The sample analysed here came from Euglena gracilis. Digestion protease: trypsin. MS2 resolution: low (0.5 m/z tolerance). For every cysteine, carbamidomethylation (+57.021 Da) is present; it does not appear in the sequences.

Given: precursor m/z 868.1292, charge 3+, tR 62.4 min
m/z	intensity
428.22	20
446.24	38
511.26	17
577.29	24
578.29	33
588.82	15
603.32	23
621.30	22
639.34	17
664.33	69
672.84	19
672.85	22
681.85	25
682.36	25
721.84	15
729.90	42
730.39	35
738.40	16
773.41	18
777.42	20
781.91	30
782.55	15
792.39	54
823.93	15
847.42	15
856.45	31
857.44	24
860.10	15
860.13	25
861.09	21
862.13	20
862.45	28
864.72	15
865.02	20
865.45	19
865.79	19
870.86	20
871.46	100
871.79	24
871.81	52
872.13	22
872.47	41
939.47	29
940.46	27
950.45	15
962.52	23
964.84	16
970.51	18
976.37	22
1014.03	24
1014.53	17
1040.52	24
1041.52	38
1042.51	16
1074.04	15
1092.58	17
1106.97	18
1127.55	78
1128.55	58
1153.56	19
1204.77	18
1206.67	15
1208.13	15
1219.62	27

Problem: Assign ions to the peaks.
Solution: {"y3 +WIK": 446.24, "y4 +M": 577.29, "y6 +QS": 792.39, "y7 +F": 939.47, "y8 +T": 1040.52, "y9 +S": 1127.55, "y15²⁺": 856.45, "b6": 777.42, "b11²⁺": 603.32, "b13²⁺ +AS": 682.36, "b14²⁺ +L": 738.40, "b15²⁺ +S": 781.91, "b19²⁺": 1014.03, "y3-H2O": 428.22, "b22-H2O²⁺": 1219.62, "a9": 950.45, "y5 or b5": 664.33, "y18²⁺ or b18²⁺": 970.51, "precursor-H2O³⁺": 862.45, "y9+i": 1128.55}

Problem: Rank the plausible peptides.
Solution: KYSVWIGGSILASLSTFQSMWIK (99%)

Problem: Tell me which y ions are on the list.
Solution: y3, y4, y6, y7, y8, y9 and y15.

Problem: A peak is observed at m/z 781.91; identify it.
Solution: m/z 781.91 is due to b15²⁺, that is, the first 15 residues (KYSVWIGGSILASLS), charge 2+.